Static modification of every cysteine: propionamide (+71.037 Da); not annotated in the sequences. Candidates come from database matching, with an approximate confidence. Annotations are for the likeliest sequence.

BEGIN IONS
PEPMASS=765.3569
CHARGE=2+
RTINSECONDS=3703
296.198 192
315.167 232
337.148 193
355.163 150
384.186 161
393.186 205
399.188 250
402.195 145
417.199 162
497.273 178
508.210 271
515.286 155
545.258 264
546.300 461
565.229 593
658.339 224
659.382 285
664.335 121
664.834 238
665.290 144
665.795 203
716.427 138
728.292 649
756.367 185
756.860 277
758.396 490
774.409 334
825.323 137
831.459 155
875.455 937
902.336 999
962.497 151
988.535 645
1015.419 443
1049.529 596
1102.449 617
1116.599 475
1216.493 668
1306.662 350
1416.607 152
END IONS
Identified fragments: 393.19 [y3 +MDK] | 508.21 [y4 +D] | 565.23 [y5 +G] | 728.29 [y6 +Y] | 902.34 [y7 +C] | 1015.42 [y8 +L] | 1102.45 [y9 +S] | 1216.49 [y10 +N] | 665.29 [y11++ +L] | 1416.61 [y12 +S] | 515.29 [b5] | 296.20 [b3-H2O] | 497.27 [b5-H2O] | 315.17 [int(SLN)] | 402.20 [int(SLNS)] | 665.80 [y11++ 13C]
Leading candidate: ISLNSLCYGDMDK (0.99)
Elemental formula: C64H104N16O23S2; Calculated monoisotopic mass: 1528.6902 Da; Precursor error: +5.9 ppm; Explained intensity: 44%; Backbone bonds with an ion: 10 of 12; From protein: Copine-3 (CPNE3, O75131); Observed mass: 1528.699 Da; Order taken from the database: M11-K13

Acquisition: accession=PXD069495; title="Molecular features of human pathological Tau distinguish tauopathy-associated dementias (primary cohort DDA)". organism=Homo sapiens. Sample details: material: cerebral cortex; clinical group: chronic traumatic encephalopathy; extract: sarkosyl-insoluble fraction. Peptides were produced with trypsin as the protease. The spectra were recorded on timsTOF Pro.